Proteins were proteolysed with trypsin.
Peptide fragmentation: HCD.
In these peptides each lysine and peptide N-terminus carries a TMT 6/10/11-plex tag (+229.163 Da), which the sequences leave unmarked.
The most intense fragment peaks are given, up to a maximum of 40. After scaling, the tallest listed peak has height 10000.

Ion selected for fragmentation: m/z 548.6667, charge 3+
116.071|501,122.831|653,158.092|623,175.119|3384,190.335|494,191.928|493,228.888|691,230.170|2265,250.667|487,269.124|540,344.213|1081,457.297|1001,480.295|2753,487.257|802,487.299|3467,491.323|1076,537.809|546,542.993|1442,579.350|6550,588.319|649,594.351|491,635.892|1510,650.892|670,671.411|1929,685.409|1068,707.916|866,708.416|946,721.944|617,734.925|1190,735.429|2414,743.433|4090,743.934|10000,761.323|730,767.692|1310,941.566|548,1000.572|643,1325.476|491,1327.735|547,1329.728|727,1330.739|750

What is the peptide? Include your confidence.
1. NLIDKDIAQR, confident

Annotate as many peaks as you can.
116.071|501 n/a,122.831|653 n/a,158.092|623 y1-NH3,175.119|3384 y1,190.335|494 n/a,191.928|493 n/a,228.888|691 n/a,230.170|2265 intact tag,250.667|487 n/a,269.124|540 n/a,344.213|1081 b1,457.297|1001 b2,480.295|2753 y6++,487.257|802 n/a,487.299|3467 y4,491.323|1076 n/a,537.809|546 y7++,542.993|1442 parent-NH3+++,579.350|6550 b6++,588.319|649 int. DKD,594.351|491 y8++,635.892|1510 b7++,650.892|670 y9++,671.411|1929 b8++,685.409|1068 b4,707.916|866 n/a,708.416|946 n/a,721.944|617 n/a,734.925|1190 n/a,735.429|2414 n/a,743.433|4090 n/a,743.934|10000 n/a,761.323|730 n/a,767.692|1310 n/a,941.566|548 y6-H2O,1000.572|643 n/a,1325.476|491 n/a,1327.735|547 n/a,1329.728|727 n/a,1330.739|750 n/a

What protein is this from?
Uncharacterized protein (E6L36_09455, A0AB74ID33), residues 7 to 16.